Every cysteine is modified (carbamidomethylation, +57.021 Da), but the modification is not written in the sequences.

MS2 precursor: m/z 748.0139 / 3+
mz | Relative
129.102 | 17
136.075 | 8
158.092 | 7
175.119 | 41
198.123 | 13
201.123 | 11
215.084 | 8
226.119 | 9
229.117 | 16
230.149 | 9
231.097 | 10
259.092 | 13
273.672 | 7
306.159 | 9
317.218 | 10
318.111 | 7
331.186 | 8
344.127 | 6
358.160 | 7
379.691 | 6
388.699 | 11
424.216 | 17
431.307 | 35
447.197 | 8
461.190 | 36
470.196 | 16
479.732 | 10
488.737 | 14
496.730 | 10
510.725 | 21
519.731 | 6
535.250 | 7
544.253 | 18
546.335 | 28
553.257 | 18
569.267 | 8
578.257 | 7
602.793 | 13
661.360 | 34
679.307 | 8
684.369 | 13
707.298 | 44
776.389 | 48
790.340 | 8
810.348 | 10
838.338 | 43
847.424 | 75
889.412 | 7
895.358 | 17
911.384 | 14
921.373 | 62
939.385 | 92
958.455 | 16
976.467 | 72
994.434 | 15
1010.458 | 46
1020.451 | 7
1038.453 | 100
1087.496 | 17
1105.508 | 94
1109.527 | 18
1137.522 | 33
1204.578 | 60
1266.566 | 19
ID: YREEEMTVVEEADDDKKR
Match confidence: 0.99
Elemental formula: C92H148N26O37S
Cleavages seen: 13 of 17
Precursor neutral mass: 2241.020 Da
Order not fixed by the main ion series: Y1-E4
Ions assigned: 1038.453 b8, 1105.508 y9, 939.385 b7, 847.424 y7, 976.467 y8, 921.373 b7-H2O, 1204.578 y10, 776.389 y6, 1010.458 a8, 707.298 b5, 838.338 b6, 175.119 y1, 461.190 b7-H2O++, 431.307 y3, 661.360 y5, 1137.522 b9, 546.335 y4, 510.725 b8-H2O++, 1266.566 b10, 553.257 y9++, 544.253 y9-H2O++, 1109.527 a9, 424.216 y7++, 1087.496 y9-H2O, 470.196 b7++, 958.455 y8-H2O, 229.117 internal VE, 488.737 y8++, 602.793 y10++, 259.092 internal EE, 201.123 internal TV, 388.699 y6++, 810.348 a6, 231.097 internal EE-CO, 479.732 y8-H2O++, 331.186 y5++, 136.075 Imm-Y, 679.307 a5, 569.267 b9++, 158.092 y1-NH3, 1020.451 b8-H2O, 578.257 b4, 358.160 internal VEE, 273.672 y4++, 379.691 y6-H2O++, 519.731 b8++

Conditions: The sample analysed here came from Homo sapiens. The sample: clinical group: histologically normal; time: adult; material: CD8+ T cells; extract: SDS-PAGE gel protein fractionation; method: gel fractionation, LTQ Orbitrap Elite; fraction: 12. The digest was prepared with trypsin. The spectra were recorded with HCD fragmentation.